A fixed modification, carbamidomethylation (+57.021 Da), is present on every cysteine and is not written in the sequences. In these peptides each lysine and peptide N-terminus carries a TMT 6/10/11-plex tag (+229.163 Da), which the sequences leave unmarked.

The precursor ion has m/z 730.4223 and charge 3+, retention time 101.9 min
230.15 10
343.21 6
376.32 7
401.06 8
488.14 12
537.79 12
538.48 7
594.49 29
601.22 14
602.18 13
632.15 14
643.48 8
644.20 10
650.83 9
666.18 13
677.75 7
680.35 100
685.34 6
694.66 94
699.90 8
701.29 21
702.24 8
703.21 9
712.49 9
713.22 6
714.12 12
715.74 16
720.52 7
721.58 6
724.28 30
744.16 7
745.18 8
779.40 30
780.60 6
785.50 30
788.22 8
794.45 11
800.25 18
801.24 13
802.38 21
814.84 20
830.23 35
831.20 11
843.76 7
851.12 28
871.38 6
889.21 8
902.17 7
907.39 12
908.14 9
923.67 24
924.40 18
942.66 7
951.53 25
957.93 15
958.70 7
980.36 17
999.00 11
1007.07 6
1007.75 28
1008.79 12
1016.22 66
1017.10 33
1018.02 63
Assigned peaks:
680.35: b8(2+)
694.66: y10(2+)
830.23: y7
724.28: p-H2O(3+)
779.40: y12(2+) or b10(2+)
594.49: y8(2+)
951.53: b13(2+)
802.38: b5
814.84: b11(2+)
924.40: y14(2+)
632.15: y5 or b3
831.20: y7 isotope
999.00: b14-H2O(2+)
908.14: b12(2+)
650.83: y9(2+)
703.21: b4
889.21: b6
744.16: y11(2+)
843.76: y13(2+)
343.21: b1
871.38: b6-H2O
Peptide call: ICEAVSLKPTAWSLR - 0.99
Precursor mass error: +0.3 ppm; Intensity explained: 44%; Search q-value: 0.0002; Protein match: Protein kinase C epsilon type (Prkce, P16054); Residues: 12-26; Organism: Mus musculus; Precursor neutral mass: 2188.245 Da; Order not fixed by the main ion series: E3-A4, P9-A11, L14-R15

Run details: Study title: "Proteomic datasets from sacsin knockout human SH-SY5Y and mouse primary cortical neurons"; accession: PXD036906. Species of origin: Mus musculus. Proteolysis: trypsin. Fragmentation was carried out by CID. MS2 resolution: low (0.5 m/z tolerance).